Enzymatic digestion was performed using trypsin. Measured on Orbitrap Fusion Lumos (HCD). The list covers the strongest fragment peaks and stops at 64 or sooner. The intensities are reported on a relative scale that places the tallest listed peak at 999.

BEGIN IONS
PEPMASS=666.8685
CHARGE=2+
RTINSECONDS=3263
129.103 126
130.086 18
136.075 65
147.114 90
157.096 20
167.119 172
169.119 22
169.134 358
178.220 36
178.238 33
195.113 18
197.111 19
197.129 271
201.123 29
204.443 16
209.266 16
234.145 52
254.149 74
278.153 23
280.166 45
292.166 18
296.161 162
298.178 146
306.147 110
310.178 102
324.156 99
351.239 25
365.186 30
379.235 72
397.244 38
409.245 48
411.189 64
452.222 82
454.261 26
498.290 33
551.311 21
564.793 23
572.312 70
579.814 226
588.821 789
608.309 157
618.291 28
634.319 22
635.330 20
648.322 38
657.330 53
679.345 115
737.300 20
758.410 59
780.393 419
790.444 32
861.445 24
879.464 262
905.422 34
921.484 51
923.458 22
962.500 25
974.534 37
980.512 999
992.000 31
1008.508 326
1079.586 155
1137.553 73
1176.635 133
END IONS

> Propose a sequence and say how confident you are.
GVPVTVTAGVSMSK (99%)

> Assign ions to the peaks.
y1 147.114; y2 234.145; y3 365.186; y4 452.222; y6 608.309; y7 679.345; y8 780.393; y9 879.464; y10 980.512; y11 1079.586; y12 1176.635; y12(2+) 588.821; b2 157.096; b3 254.149; b5 454.261; y1-NH3 130.086; y9-H2O 861.445; y10-H2O 962.500; y12-H2O(2+) 579.814; a2 129.103; int. VP-CO 169.134; int. VP 197.129; int. VT 201.123; int. PVT-H2O 280.166; int. PVT 298.178; int. VPVT 397.244; int. PVTVT 498.290

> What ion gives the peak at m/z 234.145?
The peak at m/z 234.145 is assigned to y2, which represents the last 2 residues (SK), charge 1+.